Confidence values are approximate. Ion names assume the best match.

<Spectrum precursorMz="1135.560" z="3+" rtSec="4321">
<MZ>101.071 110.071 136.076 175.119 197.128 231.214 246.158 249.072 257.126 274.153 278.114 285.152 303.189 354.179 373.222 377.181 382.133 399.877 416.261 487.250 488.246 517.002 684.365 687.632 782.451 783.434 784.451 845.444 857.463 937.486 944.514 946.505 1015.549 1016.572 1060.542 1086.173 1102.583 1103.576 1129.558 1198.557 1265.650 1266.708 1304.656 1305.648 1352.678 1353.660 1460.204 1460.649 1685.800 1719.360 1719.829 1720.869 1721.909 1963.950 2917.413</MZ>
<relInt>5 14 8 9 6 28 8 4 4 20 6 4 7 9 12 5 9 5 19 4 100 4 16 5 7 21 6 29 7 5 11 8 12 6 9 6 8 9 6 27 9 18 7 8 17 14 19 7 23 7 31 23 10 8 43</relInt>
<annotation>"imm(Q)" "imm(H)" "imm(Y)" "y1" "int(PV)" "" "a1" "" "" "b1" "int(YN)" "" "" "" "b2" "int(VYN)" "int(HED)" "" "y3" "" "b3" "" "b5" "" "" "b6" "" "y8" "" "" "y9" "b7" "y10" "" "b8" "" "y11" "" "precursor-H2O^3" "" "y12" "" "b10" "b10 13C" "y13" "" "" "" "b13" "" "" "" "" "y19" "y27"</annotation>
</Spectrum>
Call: (+144.10)-EVDPVVYNMLHEDPGNVSYSAVGGLSDQIR [confident, 99%]
Elemental formula: C145[13C]3H230N39[15N]O50S; Theoretical neutral mass: 3403.6476 Da; Intensity explained: 62%; Bond coverage: 18 of 29; Observed mass: 3403.658 Da; Order not shown by the fragments: P4-V5, M9-L10, E12-D13, P14-V17, G23-D27, Q28-I29

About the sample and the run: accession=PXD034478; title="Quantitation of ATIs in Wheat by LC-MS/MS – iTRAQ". Species listed for the study: Triticum aestivum and Triticum turgidum subsp. durum. Sample details: material: wholemeal flour (grain); extract: total extractable protein (50% 1-propanol, Tris-HCl, DTT), tryptic peptides; itraq mix: control cultivar (114, 116) and ATI-silenced line (115, 117). Protein digestion was performed with trypsin. MS used: Q Exactive HF.